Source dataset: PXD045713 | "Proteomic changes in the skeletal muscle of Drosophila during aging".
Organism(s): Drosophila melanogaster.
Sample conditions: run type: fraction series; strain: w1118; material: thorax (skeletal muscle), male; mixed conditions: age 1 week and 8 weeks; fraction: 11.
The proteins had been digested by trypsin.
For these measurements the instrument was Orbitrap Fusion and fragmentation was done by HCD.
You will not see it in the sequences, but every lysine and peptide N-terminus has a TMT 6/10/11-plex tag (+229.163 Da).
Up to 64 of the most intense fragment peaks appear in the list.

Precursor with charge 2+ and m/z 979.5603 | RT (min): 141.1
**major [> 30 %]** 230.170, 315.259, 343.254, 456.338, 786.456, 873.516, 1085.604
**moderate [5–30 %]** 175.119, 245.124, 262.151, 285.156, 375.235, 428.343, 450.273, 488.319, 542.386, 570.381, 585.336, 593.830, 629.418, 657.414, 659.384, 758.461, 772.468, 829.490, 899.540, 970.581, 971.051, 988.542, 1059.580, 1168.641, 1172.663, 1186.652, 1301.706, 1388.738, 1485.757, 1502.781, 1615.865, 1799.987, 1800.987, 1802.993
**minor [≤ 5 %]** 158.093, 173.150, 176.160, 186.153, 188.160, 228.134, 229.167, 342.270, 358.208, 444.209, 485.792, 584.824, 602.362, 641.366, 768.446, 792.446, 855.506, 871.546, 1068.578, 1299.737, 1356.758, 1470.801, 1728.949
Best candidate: ILNSELADTLGNLLSR - 99%
Modified residues: only the fixed ones; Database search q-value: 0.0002; Protein's organism: Drosophila melanogaster; Neutral mass: 1957.106 Da
Fragment matches: [(175.119, "y1"), (262.151, "y2"), (375.235, "y3"), (488.319, "y4"), (602.362, "y5"), (659.384, "y6"), (772.468, "y7"), (873.516, "y8"), (988.542, "y9"), (1059.580, "y10"), (1172.663, "y11"), (1301.706, "y12"), (1388.738, "y13"), (1502.781, "y14"), (1615.865, "y15"), (343.254, "b1"), (456.338, "b2"), (570.381, "b3"), (657.414, "b4"), (786.456, "b5"), (899.540, "b6"), (970.581, "b7"), (1085.604, "b8"), (1186.652, "b9"), (1299.737, "b10"), (1356.758, "b11"), (1470.801, "b12"), (158.093, "y1-NH3"), (245.124, "y2-NH3"), (358.208, "y3-NH3"), (585.336, "y5-NH3"), (855.506, "y8-H2O"), (1485.757, "y14-NH3"), (768.446, "b5-H2O"), (1068.578, "b8-NH3"), (1168.641, "b9-H2O"), (315.259, "a1"), (428.343, "a2"), (542.386, "a3"), (629.418, "a4"), (758.461, "a5"), (871.546, "a6"), (971.051, "precursor-NH3(2+)"), (228.134, "internal-LN"), (285.156, "internal-LGN"), (444.209, "internal-LNSE"), (230.170, "cleaved tag")]